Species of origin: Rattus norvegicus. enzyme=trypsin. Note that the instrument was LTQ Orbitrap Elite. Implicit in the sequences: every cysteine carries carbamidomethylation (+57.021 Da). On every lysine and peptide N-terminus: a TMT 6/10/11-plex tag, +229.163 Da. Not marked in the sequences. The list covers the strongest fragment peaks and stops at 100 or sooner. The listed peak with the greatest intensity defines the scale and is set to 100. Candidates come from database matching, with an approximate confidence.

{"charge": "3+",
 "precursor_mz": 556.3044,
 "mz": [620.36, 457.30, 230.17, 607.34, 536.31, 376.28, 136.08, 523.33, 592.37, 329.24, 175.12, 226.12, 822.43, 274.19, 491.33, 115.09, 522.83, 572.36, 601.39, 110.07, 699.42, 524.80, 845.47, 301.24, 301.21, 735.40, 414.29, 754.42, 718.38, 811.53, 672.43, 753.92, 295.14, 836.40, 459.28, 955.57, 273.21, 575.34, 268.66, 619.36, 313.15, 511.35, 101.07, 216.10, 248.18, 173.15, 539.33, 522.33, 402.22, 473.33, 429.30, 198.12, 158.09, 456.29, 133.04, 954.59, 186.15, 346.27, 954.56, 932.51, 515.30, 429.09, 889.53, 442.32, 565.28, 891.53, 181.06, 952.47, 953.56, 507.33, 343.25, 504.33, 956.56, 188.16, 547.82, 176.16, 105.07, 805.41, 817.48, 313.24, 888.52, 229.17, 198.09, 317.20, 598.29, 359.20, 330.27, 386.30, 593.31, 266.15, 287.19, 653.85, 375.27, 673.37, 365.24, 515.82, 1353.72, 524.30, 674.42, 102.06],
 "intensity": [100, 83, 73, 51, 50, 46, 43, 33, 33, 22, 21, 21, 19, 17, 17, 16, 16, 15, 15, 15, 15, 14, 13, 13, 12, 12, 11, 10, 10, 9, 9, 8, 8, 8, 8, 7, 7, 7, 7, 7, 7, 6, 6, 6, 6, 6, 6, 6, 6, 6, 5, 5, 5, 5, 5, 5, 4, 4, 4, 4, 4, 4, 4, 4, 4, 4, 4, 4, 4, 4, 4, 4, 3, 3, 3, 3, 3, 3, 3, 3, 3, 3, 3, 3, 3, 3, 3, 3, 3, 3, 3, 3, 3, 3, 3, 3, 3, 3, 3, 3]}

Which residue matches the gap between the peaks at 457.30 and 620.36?
Observed 163.06, residue mass 163.06, matched to tyrosine (Y).

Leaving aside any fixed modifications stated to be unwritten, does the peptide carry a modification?
Nope.

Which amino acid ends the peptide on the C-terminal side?
Lysine, symbol K.

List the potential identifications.
VQYPQSQACK 0.99

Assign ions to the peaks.
immonium Q (101.07), immonium C(cam) (133.04), immonium Y (136.08), internal QS-H2O (198.09), internal PQ-CO (198.12), internal QS (216.10), internal PQ (226.12), whole tag (230.17), y2^2 (268.66), internal PQS-H2O (295.14), a1 (301.24), internal PQS (313.15), b1 (329.24), y1 (376.28), a2 (429.30), b2 (457.30), y2 (536.31), a3 (592.37), y3 (607.34), b3 (620.36), y4-NH3 (718.38), y4 (735.40), y5-NH3 (805.41), a5 (817.48), y5 (822.43), b5 (845.47), b6 (932.51)

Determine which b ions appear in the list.
b1, b2, b3, b5 and b6.

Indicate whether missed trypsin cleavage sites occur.
Count: 0.